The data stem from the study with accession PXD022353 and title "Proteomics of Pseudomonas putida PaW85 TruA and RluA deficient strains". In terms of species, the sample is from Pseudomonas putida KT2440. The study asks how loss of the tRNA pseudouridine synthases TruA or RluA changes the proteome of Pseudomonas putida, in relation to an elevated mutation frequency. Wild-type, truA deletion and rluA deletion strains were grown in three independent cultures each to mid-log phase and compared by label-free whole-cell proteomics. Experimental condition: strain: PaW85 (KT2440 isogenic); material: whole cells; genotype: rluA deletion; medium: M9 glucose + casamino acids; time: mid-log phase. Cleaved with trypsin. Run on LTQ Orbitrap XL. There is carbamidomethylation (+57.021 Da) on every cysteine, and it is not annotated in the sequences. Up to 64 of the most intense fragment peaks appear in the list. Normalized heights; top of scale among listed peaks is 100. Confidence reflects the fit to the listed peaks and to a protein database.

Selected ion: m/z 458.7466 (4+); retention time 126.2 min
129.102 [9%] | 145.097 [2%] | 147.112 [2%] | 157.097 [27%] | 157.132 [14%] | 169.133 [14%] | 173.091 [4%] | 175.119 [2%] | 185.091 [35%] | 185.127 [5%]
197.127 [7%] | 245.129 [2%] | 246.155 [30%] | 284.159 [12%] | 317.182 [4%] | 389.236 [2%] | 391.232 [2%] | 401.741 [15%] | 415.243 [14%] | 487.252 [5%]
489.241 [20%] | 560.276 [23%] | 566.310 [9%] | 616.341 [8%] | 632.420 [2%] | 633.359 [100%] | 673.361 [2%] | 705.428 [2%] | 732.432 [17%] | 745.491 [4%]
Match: LADERLDKAFLAGADAR
Estimated confidence: 90%
Alternative assignments: none
Formula: C79H130N24O26; Theoretical neutral mass: 1830.9588 Da; Share of listed intensity explained: 24%; Backbone bonds with an ion: 6 of 16; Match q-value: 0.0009; Taxon: Pseudomonas putida; Precursor neutral mass: 1830.957 Da
Assignments: a2 at 157.132, y1 at 175.119, b2 at 185.127, y2 at 246.155, y5 at 489.241, y6 at 560.276, y7 at 673.361